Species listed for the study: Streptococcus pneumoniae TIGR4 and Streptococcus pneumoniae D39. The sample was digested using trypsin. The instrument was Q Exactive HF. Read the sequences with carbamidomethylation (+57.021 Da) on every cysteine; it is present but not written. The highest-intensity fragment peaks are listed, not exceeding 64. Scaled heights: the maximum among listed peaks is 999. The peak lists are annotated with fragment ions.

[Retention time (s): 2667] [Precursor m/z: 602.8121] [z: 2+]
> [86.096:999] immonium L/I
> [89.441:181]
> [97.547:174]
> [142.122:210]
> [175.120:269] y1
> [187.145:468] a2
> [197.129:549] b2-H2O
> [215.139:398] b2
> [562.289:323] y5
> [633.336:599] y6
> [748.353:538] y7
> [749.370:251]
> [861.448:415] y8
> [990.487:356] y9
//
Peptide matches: {"ITELDASQTAR": "99%"}
Modifications: none | Theoretical neutral mass: 1203.6095 Da | Precursor error: +0.1 ppm | Intensity explained: 86% | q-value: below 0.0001 | Protein: Lipoprotein (SPD_0151, A0A0H2ZPC6) | Residues: 189-199 | Measured neutral mass: 1203.610 Da | Stretches of unproven order: I1-T2, S7-A10